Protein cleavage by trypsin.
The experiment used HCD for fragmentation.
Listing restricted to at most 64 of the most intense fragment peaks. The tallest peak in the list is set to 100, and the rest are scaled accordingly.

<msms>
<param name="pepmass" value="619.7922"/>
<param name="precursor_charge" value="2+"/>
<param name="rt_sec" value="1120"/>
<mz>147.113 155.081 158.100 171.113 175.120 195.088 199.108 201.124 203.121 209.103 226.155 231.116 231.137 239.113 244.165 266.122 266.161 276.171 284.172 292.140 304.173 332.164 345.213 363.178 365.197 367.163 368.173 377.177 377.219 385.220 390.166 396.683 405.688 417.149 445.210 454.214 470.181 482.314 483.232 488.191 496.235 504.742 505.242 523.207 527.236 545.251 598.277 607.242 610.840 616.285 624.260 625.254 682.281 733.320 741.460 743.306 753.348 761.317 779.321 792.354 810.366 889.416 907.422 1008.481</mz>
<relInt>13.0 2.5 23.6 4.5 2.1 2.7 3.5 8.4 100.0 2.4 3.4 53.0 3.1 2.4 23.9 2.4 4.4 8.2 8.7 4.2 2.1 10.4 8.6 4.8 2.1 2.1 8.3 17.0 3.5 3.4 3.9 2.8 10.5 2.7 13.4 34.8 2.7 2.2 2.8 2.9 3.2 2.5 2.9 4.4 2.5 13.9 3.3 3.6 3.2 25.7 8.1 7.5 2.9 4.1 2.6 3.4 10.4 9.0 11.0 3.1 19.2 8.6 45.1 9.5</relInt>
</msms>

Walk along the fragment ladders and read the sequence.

The neutral mass calculated from the precursor m/z 619.7922 and charge 2+ is 1237.570 Da.

Series: y; read from: C-terminus; start: water plus a proton (19.018):
y1 147.113: +128.095 = K
y2 284.172: +137.059 = H
y3 385.220: +101.048 = T
y4 545.251: +160.031 = C(+57.02)
y5 616.285: +71.034 = A
y6 753.348: +137.063 = H
y7 810.366: +57.018 = G
y8 907.422: +97.056 = P
What is left from the last y ion to MH+: 331.16 = an unresolved gap

b ions, from the N-terminus, starting at a proton (1.007):
b2 231.116: +230.109 = a gap that fits E + T, or M + V (order open)
b3 332.164: +101.048 = T

These singly charged ions give only part of the sequence: {230.109}TPGHAC(cam)THK.

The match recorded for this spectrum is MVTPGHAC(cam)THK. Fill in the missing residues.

The gap of 230.109 is MV, calculated 230.109.
Peptide mass: 1237.570 Da (calculated).

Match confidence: 0.99
Matched peaks:
147.113: y1
155.081: internal PG
171.113: internal TP-CO
195.088: internal GH
199.108: internal TP
201.124: internal VT
203.121: a2
209.103: internal HA
231.116: b2
239.113: internal TH
266.161: y2-H2O
284.172: y2
292.140: internal PGH
304.173: a3
332.164: b3
363.178: internal PGHA
368.173: y6-H2O 2+
377.177: y6 2+
385.220: y3
396.683: y7-H2O 2+
405.688: y7 2+
445.210: y8-H2O 2+
454.214: y8 2+
470.181: internal HAC(cam)T
504.742: y9 2+
505.242: y9 2+ iso1
523.207: internal PGHAC(cam)
527.236: y4-H2O
545.251: y4
598.277: y5-H2O
616.285: y5
624.260: internal PGHAC(cam)T
753.348: y6
792.354: y7-H2O
810.366: y7
889.416: y8-H2O
907.422: y8